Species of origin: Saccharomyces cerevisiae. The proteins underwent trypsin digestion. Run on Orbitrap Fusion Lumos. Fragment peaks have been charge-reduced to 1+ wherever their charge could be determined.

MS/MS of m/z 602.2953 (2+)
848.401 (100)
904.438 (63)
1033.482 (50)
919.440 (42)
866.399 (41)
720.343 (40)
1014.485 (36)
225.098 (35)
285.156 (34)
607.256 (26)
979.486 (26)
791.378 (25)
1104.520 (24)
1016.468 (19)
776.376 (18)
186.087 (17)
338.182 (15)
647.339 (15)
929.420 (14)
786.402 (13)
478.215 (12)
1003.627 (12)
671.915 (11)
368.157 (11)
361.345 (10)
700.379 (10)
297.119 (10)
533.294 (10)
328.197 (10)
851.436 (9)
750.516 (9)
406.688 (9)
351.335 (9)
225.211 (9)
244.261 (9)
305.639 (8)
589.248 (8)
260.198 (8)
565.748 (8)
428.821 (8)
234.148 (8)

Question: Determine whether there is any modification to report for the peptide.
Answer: No modifications to list.

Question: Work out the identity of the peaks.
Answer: y4 478.215; y5 +E 607.256; y6 +L 720.343; y7 +A 791.378; y8 +G 848.401; y9 +A 919.440; y10 +N 1033.482; y11 +A 1104.520; b3 +VAN 285.156; y5-H2O 589.248; b4-H2O 338.182; internal AN 186.087

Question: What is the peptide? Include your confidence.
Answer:
  VANAGALEESDK, probability 99%

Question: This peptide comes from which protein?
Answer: Recombination protein 107 (REC107, P21651), residues 42 to 53.

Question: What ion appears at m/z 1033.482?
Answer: At m/z 1033.482: y10, corresponding to the last 10 residues (NAGALEESDK), charge 1+.

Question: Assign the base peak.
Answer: The peak at m/z 848.401 is y8: the last 8 residues (GALEESDK), charge 1+.

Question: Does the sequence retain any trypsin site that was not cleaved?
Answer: No, none.